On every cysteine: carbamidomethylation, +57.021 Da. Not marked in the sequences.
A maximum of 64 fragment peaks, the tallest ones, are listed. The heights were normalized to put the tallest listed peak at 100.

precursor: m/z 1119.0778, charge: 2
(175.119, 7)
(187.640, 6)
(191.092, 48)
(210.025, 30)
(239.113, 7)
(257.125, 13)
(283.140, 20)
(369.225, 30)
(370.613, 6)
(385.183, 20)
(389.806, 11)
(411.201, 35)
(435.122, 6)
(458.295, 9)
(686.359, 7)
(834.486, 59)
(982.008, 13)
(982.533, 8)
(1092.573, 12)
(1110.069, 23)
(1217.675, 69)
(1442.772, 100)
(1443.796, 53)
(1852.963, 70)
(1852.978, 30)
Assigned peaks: 175.12 = y1 +R; 369.23 = y3 +PP; 834.49 = y8; 1217.68 = y12; 1442.77 = y15 +PGA; 1852.96 = y19; 257.13 = b2 +QQ; 385.18 = b3 +Q; 982.01 = y20-H2O++; 239.11 = b2-H2O; 1110.07 = p-H2O++; 283.14 = internal-QPG; 411.20 = internal-QQPG
Ranked matches:
* QQQPGQQPGAPTGQPGPTLPPR | probable
Calculated mass: 2236.1349 Da; Error: +2.8 ppm; Matched intensity: 67%; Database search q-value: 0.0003; Precursor neutral mass: 2236.141 Da

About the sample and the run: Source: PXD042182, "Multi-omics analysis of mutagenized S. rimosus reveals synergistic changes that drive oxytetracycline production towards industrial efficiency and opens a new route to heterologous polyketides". Origin (species): Streptomyces rimosus subsp. rimosus. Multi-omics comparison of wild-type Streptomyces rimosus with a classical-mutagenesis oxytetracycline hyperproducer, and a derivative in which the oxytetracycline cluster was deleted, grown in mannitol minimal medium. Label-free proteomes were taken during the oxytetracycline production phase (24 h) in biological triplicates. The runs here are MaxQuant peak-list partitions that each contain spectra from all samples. Sample details: material: cells. The digestion used trypsin. MS instrument: Q Exactive HF. Note that fragments of known charge are reported as if singly charged.